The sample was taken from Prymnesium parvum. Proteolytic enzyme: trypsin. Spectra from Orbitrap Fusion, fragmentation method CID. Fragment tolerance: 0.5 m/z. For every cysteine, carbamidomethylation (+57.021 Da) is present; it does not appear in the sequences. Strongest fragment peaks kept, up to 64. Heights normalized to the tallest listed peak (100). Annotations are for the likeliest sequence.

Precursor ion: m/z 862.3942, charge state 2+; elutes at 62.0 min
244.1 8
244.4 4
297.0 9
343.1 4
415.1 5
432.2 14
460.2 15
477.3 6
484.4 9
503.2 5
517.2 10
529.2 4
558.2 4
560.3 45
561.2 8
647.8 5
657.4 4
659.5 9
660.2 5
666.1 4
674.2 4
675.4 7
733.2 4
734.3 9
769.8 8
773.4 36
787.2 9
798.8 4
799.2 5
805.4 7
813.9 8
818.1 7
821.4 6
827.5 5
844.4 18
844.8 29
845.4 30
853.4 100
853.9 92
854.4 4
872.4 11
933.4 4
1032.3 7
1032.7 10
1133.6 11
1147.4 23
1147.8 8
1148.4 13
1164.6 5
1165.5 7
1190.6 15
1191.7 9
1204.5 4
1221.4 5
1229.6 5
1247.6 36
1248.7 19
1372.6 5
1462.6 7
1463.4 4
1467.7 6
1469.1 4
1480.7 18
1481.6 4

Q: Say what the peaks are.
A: 244.1 y2, 343.1 y3, 503.2 y4, 560.3 y5, 659.5 y6, 773.4 y7, 872.4 y8, 1032.7 y9, 1133.6 y10, 1190.6 y11, 1247.6 y12, 1467.7 y14, 734.3 y14²⁺, 477.3 b5, 1164.6 b12, 1221.4 b13, 1480.7 b15, 1229.6 y12-H2O, 297.0 b4-NH3, 460.2 b5-NH3, 517.2 b6-NH3, 674.2 b8-H2O, 675.4 b8-NH3, 933.4 b10-H2O, 1147.4 b12-NH3, 1204.5 b13-NH3, 1462.6 b15-H2O, 853.4 precursor-H2O²⁺, 561.2 y5 M+1, 1191.7 y11 M+1, 1248.7 y12 M+1, 1481.6 b15 M+1

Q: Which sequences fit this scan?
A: QGAGYGGTCVNVGCVPK
Match confidence: confident, 99%

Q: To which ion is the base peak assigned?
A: Ion: precursor-H2O²⁺. m/z: 853.4. Corresponds to the whole peptide after loss of water.

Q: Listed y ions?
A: y2, y3, y4, y5, y6, y7, y8, y9, y10, y11, y12 and y14.

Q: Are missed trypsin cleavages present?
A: Zero missed sites.

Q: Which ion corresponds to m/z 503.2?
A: You are looking at y4 at m/z 503.2, which corresponds to the last 4 residues (CVPK), charge 1+.